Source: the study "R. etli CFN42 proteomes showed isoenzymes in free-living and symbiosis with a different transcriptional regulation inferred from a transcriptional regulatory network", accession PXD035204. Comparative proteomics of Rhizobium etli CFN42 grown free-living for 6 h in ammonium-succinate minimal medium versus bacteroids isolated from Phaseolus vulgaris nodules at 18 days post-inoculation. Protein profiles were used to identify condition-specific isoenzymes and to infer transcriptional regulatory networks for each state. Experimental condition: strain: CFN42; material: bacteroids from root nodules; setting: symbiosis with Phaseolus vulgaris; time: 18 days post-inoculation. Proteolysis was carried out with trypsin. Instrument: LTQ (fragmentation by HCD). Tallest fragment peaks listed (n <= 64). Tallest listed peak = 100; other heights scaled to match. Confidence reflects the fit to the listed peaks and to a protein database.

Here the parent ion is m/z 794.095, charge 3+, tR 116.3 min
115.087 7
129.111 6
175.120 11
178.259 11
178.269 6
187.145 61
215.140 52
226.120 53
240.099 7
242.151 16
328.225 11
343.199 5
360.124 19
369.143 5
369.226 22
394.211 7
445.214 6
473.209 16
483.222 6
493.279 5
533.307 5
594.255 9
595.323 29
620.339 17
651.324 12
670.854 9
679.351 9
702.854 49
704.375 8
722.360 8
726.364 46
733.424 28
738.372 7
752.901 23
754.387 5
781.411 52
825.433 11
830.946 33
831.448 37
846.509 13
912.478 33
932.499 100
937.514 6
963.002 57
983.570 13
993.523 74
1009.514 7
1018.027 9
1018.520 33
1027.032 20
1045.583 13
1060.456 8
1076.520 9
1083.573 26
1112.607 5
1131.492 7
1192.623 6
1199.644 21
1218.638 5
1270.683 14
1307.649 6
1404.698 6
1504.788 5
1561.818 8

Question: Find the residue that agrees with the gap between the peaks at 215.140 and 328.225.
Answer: The observed gap, 113.085, agrees with the residue mass of leucine or isoleucine (L/I), 113.084.

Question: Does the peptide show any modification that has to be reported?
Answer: No modifications to list.

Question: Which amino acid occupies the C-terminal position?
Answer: R (arginine).

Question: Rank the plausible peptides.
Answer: TLLQTYVGPHASEHILSGVTTR (confident)

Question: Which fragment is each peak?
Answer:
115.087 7 unknown
129.111 6 unknown
175.120 11 y1
178.259 11 unknown
178.269 6 unknown
187.145 61 a2
215.140 52 b2
226.120 53 unknown
240.099 7 unknown
242.151 16 internal-LQ
328.225 11 b3
343.199 5 internal-LQT
360.124 19 unknown
369.143 5 unknown
369.226 22 unknown
394.211 7 unknown
445.214 6 unknown
473.209 16 unknown
483.222 6 unknown
493.279 5 internal-EHIL
533.307 5 y5
594.255 9 unknown
595.323 29 unknown
620.339 17 y6
651.324 12 unknown
670.854 9 unknown
679.351 9 unknown
702.854 49 unknown
704.375 8 y13^2
722.360 8 unknown
726.364 46 unknown
733.424 28 y7
738.372 7 unknown
752.901 23 y14^2
754.387 5 unknown
781.411 52 y15^2
825.433 11 unknown
830.946 33 y16^2
831.448 37 y16^2 iso1
846.509 13 y8
912.478 33 y17^2
932.499 100 unknown
937.514 6 unknown
963.002 57 y18^2
983.570 13 y9
993.523 74 b19-H2O^2
1009.514 7 unknown
1018.027 9 y19-H2O^2
1018.520 33 y19-NH3^2
1027.032 20 y19^2
1045.583 13 unknown
1060.456 8 unknown
1076.520 9 unknown
1083.573 26 y20^2
1112.607 5 y10
1131.492 7 unknown
1192.623 6 unknown
1199.644 21 y11
1218.638 5 unknown
1270.683 14 y12
1307.649 6 unknown
1404.698 6 unknown
1504.788 5 y14
1561.818 8 y15

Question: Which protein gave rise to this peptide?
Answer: Adenylate cyclase protein (cyaG2, Q2K3W7), residues 198 to 219.